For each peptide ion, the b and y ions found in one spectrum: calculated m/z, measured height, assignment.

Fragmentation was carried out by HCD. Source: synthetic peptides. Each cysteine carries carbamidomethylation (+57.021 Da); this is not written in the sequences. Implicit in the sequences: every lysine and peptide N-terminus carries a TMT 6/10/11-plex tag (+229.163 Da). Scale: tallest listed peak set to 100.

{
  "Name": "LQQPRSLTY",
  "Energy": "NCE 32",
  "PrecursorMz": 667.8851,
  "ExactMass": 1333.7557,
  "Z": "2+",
  "msms": [[182.081,12.0,"y1"],[283.129,28.0,"y2"],[343.254,45.0,"b1"],[426.766,35.0,"b5^2+"],[470.282,15.0,"b6^2+"],[471.313,37.0,"b2"],[526.824,14.0,"b7^2+"],[577.348,49.0,"b8^2+"],[599.371,100.0,"b3"],[736.399,49.0,"y6"],[864.457,26.0,"y7"],[992.516,84.0,"y8"],[1052.641,7.0,"b7"]]
}

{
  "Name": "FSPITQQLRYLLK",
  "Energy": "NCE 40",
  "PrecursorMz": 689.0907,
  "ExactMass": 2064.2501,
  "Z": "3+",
  "msms": [[376.276,100.0,"y1"],[377.239,50.0,"b1"],[464.271,75.0,"b2"],[489.360,66.7,"y2"],[561.323,8.3,"b3"],[602.444,41.7,"y3"],[645.908,11.1,"y8^2+"],[650.882,16.7,"b9^2+"],[674.407,63.9,"b4"],[696.432,11.1,"y9^2+"],[765.507,55.6,"y4"],[775.455,36.1,"b5"],[788.956,8.3,"b11^2+"],[801.501,52.8,"y11^2+"],[845.017,47.2,"y12^2+"],[903.514,19.4,"b6"],[1031.572,13.9,"b7"],[1144.656,11.1,"b8"],[1290.810,5.6,"y8"],[1391.857,11.1,"y9"]]
}

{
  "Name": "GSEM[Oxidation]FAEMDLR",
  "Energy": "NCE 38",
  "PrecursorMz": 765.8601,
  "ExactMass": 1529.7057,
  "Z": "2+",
  "msms": [[175.119,21.0,"y1"],[287.192,4.0,"b1"],[288.203,100.0,"y2"],[374.224,5.0,"b2"],[403.230,1.0,"y3"],[503.266,11.0,"b3"],[534.270,4.0,"y4"],[650.302,3.0,"b4"],[734.350,29.0,"y6"],[797.370,1.0,"b5"],[881.419,2.0,"y7"]]
}

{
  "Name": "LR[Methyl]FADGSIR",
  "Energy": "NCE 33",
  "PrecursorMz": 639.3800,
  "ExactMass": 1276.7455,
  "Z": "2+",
  "msms": [[175.119,77.0,"y1"],[288.203,2.0,"y2"],[343.254,100.0,"b1"],[423.755,7.0,"b5^2+"],[432.257,100.0,"y4"],[495.782,4.0,"b7^2+"],[513.371,2.0,"b2"],[547.283,1.0,"y5"],[552.324,5.0,"b8^2+"],[765.389,4.0,"y7"],[846.503,58.0,"b5"],[990.557,3.0,"b7"],[1103.641,9.0,"b8"]]
}

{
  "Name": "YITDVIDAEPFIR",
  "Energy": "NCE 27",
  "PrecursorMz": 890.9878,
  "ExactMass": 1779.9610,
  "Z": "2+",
  "msms": [[175.119,27.0,"y1"],[288.203,2.0,"y2"],[393.234,47.0,"b1"],[506.318,40.0,"b2"],[532.324,95.0,"y4"],[607.365,13.0,"b3"],[661.367,4.0,"y5"],[722.392,63.0,"b4"],[732.404,100.0,"y6"],[821.461,19.0,"b5"],[847.431,10.0,"y7"],[934.545,10.0,"b6"],[960.515,9.0,"y8"],[1049.572,47.0,"b7"],[1059.583,23.0,"y9"],[1120.609,5.0,"b8"],[1174.610,5.0,"y10"],[1249.651,29.0,"b9"],[1275.658,13.0,"y11"],[1388.742,11.0,"y12"],[1493.773,2.0,"b11"],[1606.857,3.0,"b12"]]
}

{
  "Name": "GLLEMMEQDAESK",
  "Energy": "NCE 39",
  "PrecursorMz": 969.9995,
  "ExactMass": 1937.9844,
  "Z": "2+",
  "msms": [[287.192,53.0,"b1"],[376.276,43.0,"y1"],[400.276,91.0,"b2"],[463.308,72.0,"y2"],[513.360,56.0,"b3"],[592.350,20.0,"y3"],[642.402,100.0,"b4"],[663.387,72.0,"y4"],[773.443,48.0,"b5"],[778.414,19.0,"y5"],[904.483,26.0,"b6"],[906.473,15.0,"y6"],[1033.526,22.0,"b7"],[1035.516,16.0,"y7"],[1161.584,8.0,"b8"],[1166.556,16.0,"y8"],[1276.611,31.0,"b9"],[1297.597,14.0,"y9"],[1347.649,7.0,"b10"],[1426.639,9.0,"y10"],[1476.691,7.0,"b11"],[1539.723,5.0,"y11"],[1563.723,2.0,"b12"],[1652.807,1.0,"y12"]]
}

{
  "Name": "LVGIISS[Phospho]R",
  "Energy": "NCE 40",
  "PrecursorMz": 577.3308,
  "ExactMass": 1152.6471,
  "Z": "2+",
  "msms": [[175.119,26.0,"y1"],[343.254,69.0,"b1"],[442.323,24.0,"b2"],[499.344,56.0,"b3"],[612.428,100.0,"b4"],[725.512,47.0,"b5"],[812.544,3.0,"b6"]]
}

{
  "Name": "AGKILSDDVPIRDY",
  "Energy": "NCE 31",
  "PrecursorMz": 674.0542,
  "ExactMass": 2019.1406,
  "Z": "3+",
  "msms": [[182.081,2.0,"y1"],[297.108,2.0,"y2"],[301.207,4.0,"b1"],[358.247,6.0,"b3^2+"],[414.789,10.0,"b4^2+"],[453.209,2.0,"y3"],[471.331,14.0,"b5^2+"],[514.847,5.0,"b6^2+"],[572.361,31.0,"b7^2+"],[629.874,100.0,"b8^2+"],[663.346,11.0,"y5"],[679.408,27.0,"b9^2+"],[727.935,2.0,"b10^2+"],[762.414,29.0,"y6"],[784.477,3.0,"b11^2+"],[860.478,2.0,"y13^2+"],[877.441,8.0,"y7"],[992.468,1.0,"y8"],[1079.500,3.0,"y9"],[1192.584,1.0,"y10"]]
}

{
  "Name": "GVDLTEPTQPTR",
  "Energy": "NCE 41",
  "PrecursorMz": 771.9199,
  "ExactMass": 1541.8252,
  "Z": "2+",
  "msms": [[175.119,26.0,"y1"],[276.167,2.0,"y2"],[287.192,25.0,"b1"],[373.219,21.0,"y3"],[386.260,17.0,"b2"],[501.278,100.0,"y4"],[602.326,2.0,"y5"],[614.371,26.0,"b4"],[699.378,70.0,"y6"],[715.419,29.0,"b5"],[828.421,7.0,"y7"],[844.461,52.0,"b6"],[929.469,11.0,"y8"],[941.514,3.0,"b7"],[1042.553,50.0,"y9"],[1157.580,10.0,"y10"],[1170.620,4.0,"b9"],[1256.648,4.0,"y11"]]
}

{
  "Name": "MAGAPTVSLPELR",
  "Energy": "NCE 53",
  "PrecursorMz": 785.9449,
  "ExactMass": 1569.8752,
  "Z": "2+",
  "msms": [[175.119,93.0,"y1"],[288.203,61.0,"y2"],[361.211,80.0,"b1"],[432.248,58.0,"b2"],[489.269,100.0,"b3"],[514.298,15.0,"y4"],[560.306,89.0,"b4"],[627.382,3.0,"y5"],[657.359,5.0,"b5"],[758.407,16.0,"b6"],[857.475,3.0,"b7"],[944.507,2.0,"b8"]]
}

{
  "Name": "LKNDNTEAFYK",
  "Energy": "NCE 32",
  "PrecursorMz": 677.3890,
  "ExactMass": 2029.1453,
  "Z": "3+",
  "msms": [[343.254,10.0,"b1"],[350.760,4.0,"b2^2+"],[376.276,58.0,"y1"],[407.781,6.0,"b3^2+"],[465.295,100.0,"b4^2+"],[522.316,21.0,"b5^2+"],[539.339,39.0,"y2"],[572.840,21.0,"b6^2+"],[637.361,69.0,"b7^2+"],[672.880,42.0,"b8^2+"],[686.407,31.0,"y3"],[746.414,21.0,"b9^2+"],[757.445,33.0,"y4"],[827.946,5.0,"b10^2+"],[844.456,11.0,"y10^2+"],[886.487,14.0,"y5"],[987.535,10.0,"y6"],[1101.578,27.0,"y7"],[1491.821,4.0,"b9"]]
}

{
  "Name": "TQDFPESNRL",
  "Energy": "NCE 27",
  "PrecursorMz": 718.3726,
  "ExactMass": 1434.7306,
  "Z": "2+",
  "msms": [[288.203,1.0,"y2"],[331.218,8.0,"b1"],[402.246,1.0,"y3"],[459.276,4.0,"b2"],[489.278,20.0,"y4"],[574.303,100.0,"b3"],[652.825,26.0,"b9^2+"],[715.373,11.0,"y6"],[721.372,20.0,"b4"],[862.442,75.0,"y7"],[947.467,18.0,"b6"],[977.469,3.0,"y8"],[1034.499,2.0,"b7"],[1105.527,5.0,"y9"],[1148.542,2.0,"b8"]]
}

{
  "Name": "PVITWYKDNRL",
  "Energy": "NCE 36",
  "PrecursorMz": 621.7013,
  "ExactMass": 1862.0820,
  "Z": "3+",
  "msms": [[132.102,3.0,"y1"],[402.246,86.0,"y3"],[426.291,16.0,"b2"],[517.273,3.0,"y4"],[539.375,18.0,"b3"],[640.423,12.0,"b4"],[662.864,6.0,"y8^2+"],[673.915,11.0,"b7^2+"],[719.406,4.0,"y9^2+"],[731.429,100.0,"b8^2+"],[788.450,9.0,"b9^2+"],[1037.594,4.0,"y6"],[1223.673,3.0,"y7"],[1324.721,4.0,"y8"],[1437.805,3.0,"y9"]]
}

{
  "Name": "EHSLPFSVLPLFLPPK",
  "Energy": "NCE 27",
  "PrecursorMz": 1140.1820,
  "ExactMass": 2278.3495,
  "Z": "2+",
  "msms": [[359.213,3.0,"b1"],[376.276,12.0,"y1"],[473.328,5.0,"y2"],[496.272,3.0,"b2"],[563.808,1.0,"b8^2+"],[570.381,100.0,"y3"],[583.304,6.0,"b3"],[620.350,4.0,"b9^2+"],[668.877,2.0,"b10^2+"],[683.465,9.0,"y4"],[696.388,29.0,"b4"],[725.419,4.0,"b11^2+"],[798.953,3.0,"b12^2+"],[830.534,3.0,"y5"],[855.495,3.0,"b13^2+"],[904.021,1.0,"b14^2+"],[940.509,3.0,"b6"],[961.079,4.0,"y15^2+"],[1027.541,2.0,"b7"],[1040.671,17.0,"y7"],[1126.609,7.0,"b8"],[1153.755,5.0,"y8"],[1239.693,18.0,"b9"],[1449.830,1.0,"b11"],[1583.976,6.0,"y12"],[1596.899,3.0,"b12"],[1709.983,13.0,"b13"]]
}